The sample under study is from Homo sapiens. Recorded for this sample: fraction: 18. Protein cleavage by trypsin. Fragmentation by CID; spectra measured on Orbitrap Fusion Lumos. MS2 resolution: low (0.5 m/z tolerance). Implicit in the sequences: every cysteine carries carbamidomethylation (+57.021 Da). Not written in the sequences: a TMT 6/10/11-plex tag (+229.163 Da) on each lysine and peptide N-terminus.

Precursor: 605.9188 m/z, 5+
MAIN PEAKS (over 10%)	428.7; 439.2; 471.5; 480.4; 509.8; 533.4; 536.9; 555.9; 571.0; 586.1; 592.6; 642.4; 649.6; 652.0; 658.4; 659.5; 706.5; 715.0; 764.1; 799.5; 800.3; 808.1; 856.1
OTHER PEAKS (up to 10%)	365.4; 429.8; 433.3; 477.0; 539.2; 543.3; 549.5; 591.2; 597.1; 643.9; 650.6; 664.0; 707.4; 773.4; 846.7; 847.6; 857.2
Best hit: EFASHLQQLQDALNELTEEHSK
ID confidence: very high
Mods: only the fixed ones
Chemical formula: C126[13C]8H211N33[15N]2O44
Calculated monoisotopic mass: 3024.5558 Da
Error: +0.6 ppm
Share of listed intensity explained: 54%
Cleavages seen: 9 of 21
Protein: Nuclear mitotic apparatus protein 1 (NUMA1, Q14980)
Taxon: Homo sapiens
Measured neutral mass: 3024.558 Da
Fragment annotation:
365.4,y4++
480.4,y6++
536.9,y7++
658.4,y9++
715.0,y10++
808.1,y12++
539.2,y12+++
586.1,b8++
642.4,b9++
706.5,b10++
764.1,b11++
799.5,b12++
856.1,b13++